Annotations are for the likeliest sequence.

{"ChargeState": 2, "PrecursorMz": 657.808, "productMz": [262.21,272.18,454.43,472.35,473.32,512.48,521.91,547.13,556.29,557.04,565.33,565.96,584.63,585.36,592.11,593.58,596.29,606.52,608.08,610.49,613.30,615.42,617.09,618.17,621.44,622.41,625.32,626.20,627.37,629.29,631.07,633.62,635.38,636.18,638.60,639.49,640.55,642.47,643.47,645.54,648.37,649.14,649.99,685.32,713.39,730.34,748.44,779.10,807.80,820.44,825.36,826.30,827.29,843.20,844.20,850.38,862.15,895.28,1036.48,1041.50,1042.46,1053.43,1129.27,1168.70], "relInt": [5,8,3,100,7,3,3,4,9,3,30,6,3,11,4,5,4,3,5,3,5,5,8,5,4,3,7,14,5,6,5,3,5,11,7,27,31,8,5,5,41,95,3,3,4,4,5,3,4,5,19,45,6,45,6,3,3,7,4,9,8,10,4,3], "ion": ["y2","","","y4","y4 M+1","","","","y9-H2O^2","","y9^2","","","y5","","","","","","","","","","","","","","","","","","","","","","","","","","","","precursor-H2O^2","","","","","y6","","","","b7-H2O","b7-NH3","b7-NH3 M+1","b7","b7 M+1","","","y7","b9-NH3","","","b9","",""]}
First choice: ANSM[Oxidation]M[Oxidation]YLPIDK, 99%
Mods: oxidation on M4 and oxidation on M5 | Matched intensity: 55% | Bond coverage: 6 of 10 | Measured neutral mass: 1313.601 Da | Residues the ladder does not order: A1-N2, S3-M4, P8-I9, D10-K11

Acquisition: Species listed for the study: Bathymodiolus thermophilus and Bathymodiolus azoricus. The sample: material: gill tissue. Protein cleavage by trypsin. Fragment masses are of low resolution, good to about 0.5 m/z.